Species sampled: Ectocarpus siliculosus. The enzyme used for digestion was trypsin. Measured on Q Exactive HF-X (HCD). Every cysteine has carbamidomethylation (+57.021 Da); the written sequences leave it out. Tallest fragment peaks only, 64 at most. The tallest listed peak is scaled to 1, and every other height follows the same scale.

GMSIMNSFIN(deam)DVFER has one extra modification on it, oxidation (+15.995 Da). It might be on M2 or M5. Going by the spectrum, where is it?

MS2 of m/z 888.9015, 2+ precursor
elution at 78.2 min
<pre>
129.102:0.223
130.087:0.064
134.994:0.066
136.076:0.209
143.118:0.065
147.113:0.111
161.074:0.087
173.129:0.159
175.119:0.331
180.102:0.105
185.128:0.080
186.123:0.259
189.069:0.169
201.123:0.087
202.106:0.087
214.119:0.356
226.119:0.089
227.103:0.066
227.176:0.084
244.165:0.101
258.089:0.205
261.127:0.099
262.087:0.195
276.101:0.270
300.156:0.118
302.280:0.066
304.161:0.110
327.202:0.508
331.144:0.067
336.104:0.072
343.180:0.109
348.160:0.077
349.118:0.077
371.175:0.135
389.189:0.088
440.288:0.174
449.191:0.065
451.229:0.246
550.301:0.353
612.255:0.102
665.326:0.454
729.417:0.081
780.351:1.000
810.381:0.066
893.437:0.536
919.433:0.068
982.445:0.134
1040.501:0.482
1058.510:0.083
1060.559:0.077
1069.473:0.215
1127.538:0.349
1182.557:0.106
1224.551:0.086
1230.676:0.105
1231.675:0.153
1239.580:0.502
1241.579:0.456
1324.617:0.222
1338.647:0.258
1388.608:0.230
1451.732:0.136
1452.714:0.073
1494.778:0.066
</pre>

When tested against b2+ at 189.069, b3+ at 276.101 and y11+ at 1388.608, the placement at M5 holds and the placement at M2 does not. Site = M5; peptide = GMSIM(ox)NSFIN(deam)DVFER.

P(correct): 99%
Assignments:
161.07: a2+
173.13: int. SI-CO
175.12: y1+
189.07: b2+
201.12: int. SI
258.09: b3-H2O+
261.13: int. IM(ox)
262.09: int. M(ox)N
276.10: b3+
304.16: y2+
348.16: int. SIM(ox)
349.12: int. M(ox)NS
371.18: b4-H2O+
389.19: b4+
451.23: y3+
550.30: y4+
665.33: y5+
780.35: y6+
893.44: y7+
1040.50: y8+
1127.54: y9+
1224.55: y10-NH3+
1241.58: y10+
1324.62: y11-CH4SO+
1388.61: y11+